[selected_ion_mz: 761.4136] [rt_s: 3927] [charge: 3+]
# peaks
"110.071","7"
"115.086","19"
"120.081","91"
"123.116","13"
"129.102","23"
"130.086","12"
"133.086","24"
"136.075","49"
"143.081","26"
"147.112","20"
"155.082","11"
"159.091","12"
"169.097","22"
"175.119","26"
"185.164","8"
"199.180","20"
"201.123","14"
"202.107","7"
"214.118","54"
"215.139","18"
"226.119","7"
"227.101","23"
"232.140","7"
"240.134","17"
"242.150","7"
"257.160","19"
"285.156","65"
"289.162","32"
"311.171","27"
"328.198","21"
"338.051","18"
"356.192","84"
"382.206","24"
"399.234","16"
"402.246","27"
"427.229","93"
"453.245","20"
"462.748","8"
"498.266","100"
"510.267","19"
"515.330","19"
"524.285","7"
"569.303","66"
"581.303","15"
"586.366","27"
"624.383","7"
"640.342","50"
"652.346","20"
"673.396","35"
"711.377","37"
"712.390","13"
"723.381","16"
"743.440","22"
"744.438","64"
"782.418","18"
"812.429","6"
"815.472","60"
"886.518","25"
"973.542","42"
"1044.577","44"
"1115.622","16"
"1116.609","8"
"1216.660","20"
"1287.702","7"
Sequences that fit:
1. AAAAAAAAAAAAAAATAASAAASAILGGR (secure)
Elemental formula: C95H164N32O33
Mass error: +2.2 ppm
Intensity explained: 64%
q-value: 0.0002
Source protein: POLG alternative reading frame (POLGARF, A0A3B3IS91)
Protein's organism: Homo sapiens
Measured neutral mass: 2281.219 Da
Residues the ladder does not order: none
Fragment matches:
498.266,b7
427.229,b6
356.192,b5
569.303,b8
285.156,b4
744.438,y8
815.472,y9
214.118,b3
640.342,b9
1044.577,y12
973.542,y11
711.377,b10
673.396,y7
289.162,y3
586.366,y6
402.246,y4
175.119,y1
143.081,b2
886.518,y10
328.198,y7-H2O^2
1216.660,y14
515.330,y5
257.160,a4
115.086,a2
782.418,b11
1115.622,y13
399.234,y9-H2O^2
1287.702,y15
232.140,y2

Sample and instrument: Biological source: Homo sapiens. Digest: trypsin. Fragmentation: HCD; instrument: Q Exactive.